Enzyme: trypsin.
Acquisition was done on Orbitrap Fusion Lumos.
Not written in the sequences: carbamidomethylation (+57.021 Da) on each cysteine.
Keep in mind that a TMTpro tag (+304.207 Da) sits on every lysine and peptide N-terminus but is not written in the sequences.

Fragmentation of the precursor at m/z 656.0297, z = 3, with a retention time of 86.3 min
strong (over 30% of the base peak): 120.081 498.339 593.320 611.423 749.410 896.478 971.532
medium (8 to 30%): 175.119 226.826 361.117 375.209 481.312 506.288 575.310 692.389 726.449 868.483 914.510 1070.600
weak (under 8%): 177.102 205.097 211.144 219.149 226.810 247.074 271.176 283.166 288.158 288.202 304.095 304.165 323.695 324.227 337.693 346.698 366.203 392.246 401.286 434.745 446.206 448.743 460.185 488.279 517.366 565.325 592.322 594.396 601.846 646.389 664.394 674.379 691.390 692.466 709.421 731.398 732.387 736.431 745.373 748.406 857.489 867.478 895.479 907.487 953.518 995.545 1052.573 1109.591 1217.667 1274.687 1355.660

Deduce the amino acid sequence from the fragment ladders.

The precursor at m/z 656.0297, charge 3+, has a neutral mass of 1965.067 Da.

Starting from water plus a proton (19.018), the y series reads from the C-terminus:
y1 175.119: +156.101 = R
y2 288.202: +113.083 = L/I
y3 401.286: +113.084 = L/I
y4 498.339: +97.053 = P
y5 611.423: +113.084 = L/I
y6 726.449: +115.026 = D
y7 857.489: +131.040 = M
y8 914.510: +57.021 = G
y9 971.532: +57.022 = G
y10 1070.600: +99.068 = V
y11 1217.667: +147.067 = F
y12 1274.687: +57.020 = G
Gap between the last y ion and the whole peptide (MH+): 691.39 = a stretch of undetermined residues

b ladder as read from the N-terminus, with a proton (1.007) as the base:
b1 392.246: +391.239 = S with the terminal +304.21
b2 506.288: +114.042 = N
b3 593.320: +87.032 = S
b4 692.389: +99.069 = V
b5 749.410: +57.021 = G
b6 896.478: +147.068 = F
b7 995.545: +99.067 = V
b8 1052.573: +57.028 = G
b9 1109.591: +57.018 = G
b11 1355.660: +246.069 = tentatively D + M, order unknown

Peptide matched to the spectrum: SNSVGFVGGMDIPLIR, computed mass 1965.068 Da. The masses do not tell L from I, so that choice is not read from the ladders.

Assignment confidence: near certain, 99%
Matched peaks: {"b5": 749.410, "y9": 971.532, "y5": 611.423, "b3": 593.320, "imm(F)": 120.081, "y4": 498.339, "b6": 896.478, "y8": 914.510, "b4": 692.389, "y6": 726.449, "a6": 868.483, "y4-NH3": 481.312, "y10": 1070.600, "b3-H2O": 575.310, "b2": 506.288, "y1": 175.119, "internal GGMD": 361.117, "y12": 1274.687, "a4": 664.394, "internal GF-CO": 177.102, "y7": 857.489, "a3": 565.325, "internal IP": 211.144, "b4-H2O": 674.379, "b1": 392.246, "internal IPL": 324.227, "b7": 995.545, "internal GF": 205.097, "y2-NH3": 271.176, "internal GMD": 304.095, "b5-H2O": 731.398, "b9": 1109.591, "internal VGF": 304.165, "internal MD": 247.074, "y6-NH3": 709.421, "y2": 288.202, "b5-NH3": 732.387, "y5-NH3": 594.396, "y3": 401.286, "y9-H2O": 953.518, "y11": 1217.667, "b2-H2O": 488.279, "b11": 1355.660, "b8": 1052.573}